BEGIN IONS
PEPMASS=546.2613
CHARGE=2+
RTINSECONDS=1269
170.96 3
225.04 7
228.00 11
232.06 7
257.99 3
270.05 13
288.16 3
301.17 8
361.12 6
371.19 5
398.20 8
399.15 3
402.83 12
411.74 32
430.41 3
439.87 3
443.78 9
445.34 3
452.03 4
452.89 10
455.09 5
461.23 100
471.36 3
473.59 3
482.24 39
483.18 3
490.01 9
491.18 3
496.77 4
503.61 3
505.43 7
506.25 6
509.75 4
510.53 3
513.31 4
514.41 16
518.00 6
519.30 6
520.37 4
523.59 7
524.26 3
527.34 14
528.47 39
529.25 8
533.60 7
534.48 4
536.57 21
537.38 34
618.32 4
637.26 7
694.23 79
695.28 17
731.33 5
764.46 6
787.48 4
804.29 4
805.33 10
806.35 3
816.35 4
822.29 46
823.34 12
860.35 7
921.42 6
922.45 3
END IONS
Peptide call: GLVQGM[+15.9949]EEGR [very high]
Measured neutral mass: 1090.508 Da
Fragment annotation: 232.06 y2 | 270.05 b3 | 361.12 y3 | 398.20 b4 | 399.15 b4 13C | 402.83 y7-H2O^2+ | 411.74 y7^2+ | 461.23 y8^2+ | 490.01 y4 | 491.18 y4 13C | 537.38 parent-H2O^2+ | 637.26 y5 | 694.23 y6 | 695.28 y6 13C | 731.33 b7 | 804.29 y7-H2O | 805.33 y7-NH3 | 806.35 y7-NH3 13C | 822.29 y7 | 823.34 y7 13C | 860.35 b8 | 921.42 y8 | 922.45 y8 13C

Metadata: Protease: trypsin. MS2 spectra: CID, acquired on LTQ Orbitrap Velos. Low-resolution MS/MS; allow 0.5 m/z on fragment masses.